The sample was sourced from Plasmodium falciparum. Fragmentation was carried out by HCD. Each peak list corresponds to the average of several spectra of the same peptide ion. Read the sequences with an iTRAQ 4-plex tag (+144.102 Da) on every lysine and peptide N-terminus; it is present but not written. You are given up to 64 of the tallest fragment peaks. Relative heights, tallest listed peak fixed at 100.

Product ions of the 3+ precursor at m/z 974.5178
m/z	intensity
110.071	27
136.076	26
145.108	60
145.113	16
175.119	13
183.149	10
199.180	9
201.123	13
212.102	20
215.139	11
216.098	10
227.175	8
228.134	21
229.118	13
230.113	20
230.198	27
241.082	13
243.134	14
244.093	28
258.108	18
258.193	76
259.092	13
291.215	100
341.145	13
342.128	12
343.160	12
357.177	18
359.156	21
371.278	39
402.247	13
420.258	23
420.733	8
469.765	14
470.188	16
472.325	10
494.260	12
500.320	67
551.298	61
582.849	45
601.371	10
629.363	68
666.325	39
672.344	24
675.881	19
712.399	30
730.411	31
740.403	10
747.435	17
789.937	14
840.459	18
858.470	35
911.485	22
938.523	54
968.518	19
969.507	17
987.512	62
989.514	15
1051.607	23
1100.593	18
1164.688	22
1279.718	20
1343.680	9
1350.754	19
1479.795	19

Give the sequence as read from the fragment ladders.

Precursor m/z = 974.5178, charge = 3+, neutral mass = 2920.532 Da.

Here is the y series, read from the C-terminus and starting from water plus a proton (19.018):
y1 291.215: +272.197 = K(+144.10)
y2 420.258: +129.043 = E
y3 551.298: +131.040 = M
y4 666.325: +115.027 = D
y5 938.523: +272.198 = K(+144.10)
y6 1051.607: +113.084 = L/I
y7 1164.688: +113.081 = L/I
y8 1279.718: +115.030 = D
y9 1350.754: +71.036 = A
y10 1479.795: +129.041 = E
Intact peptide (MH+) less the final y ion: 1441.74 = residues left unassigned

For the b series, read from the N-terminus and start from a proton (1.007):
b1 258.193: +257.186 = L/I with the terminal +144.10
b2 371.278: +113.085 = L/I
b3 500.320: +129.042 = E
b4 629.363: +129.043 = E
b5 730.411: +101.048 = T
b6 858.470: +128.059 = Q
b7 987.512: +129.042 = E
b8 1100.593: +113.081 = L/I
b10 1343.680: +243.087 = a gap consistent with D + Q, or E + N, or G + W

Between the cleavages of b 1343.680 and y 1479.795, by the precursor mass: 99.07 = V

Result: LLEETQEL[243.087]VEADLLKDMEK, incomplete where a mass is shown. L = Leu or Ile.

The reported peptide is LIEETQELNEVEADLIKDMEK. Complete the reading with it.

243.087: NE, 243.086 by calculation
The peptide's calculated mass is 2920.532 Da.

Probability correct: 99%
Fragment assignments:
y1 +K	291.22
y2 +E	420.26
y3 +M	551.30
y4 +D	666.33
y5 +K	938.52
y5++	469.77
y6 +I	1051.61
y7 +L	1164.69
y7++	582.85
y8 +D	1279.72
y9 +A	1350.75
y9++	675.88
y10 +E	1479.80
y10++	740.40
y11++ +V	789.94
y13++ +NE	911.49
b1 +L	258.19
b2 +I	371.28
b3 +E	500.32
b4 +E	629.36
b5 +T	730.41
b6 +Q	858.47
b7 +E	987.51
b8 +L	1100.59
b10 +NE	1343.68
y2-H2O	402.25
b5-H2O	712.40
b6-H2O	840.46
b7-H2O	969.51
a1	230.20
a3	472.33
a4	601.37
p-H2O+++	968.52
int LI-CO	199.18
int EV-CO	201.12
int TQ-H2O	212.10
int IE-CO	215.14
int NE-CO	216.10
int LI	227.18
int LN	228.13
int EV	229.12
int TQ	230.11
int EE-H2O	241.08
int IE	243.13
int NE	244.09
int QE	258.11
int EE	259.09
int ETQ-H2O	341.15
int NEV	343.16
int ELN	357.18
int ETQ	359.16
intact tag	145.11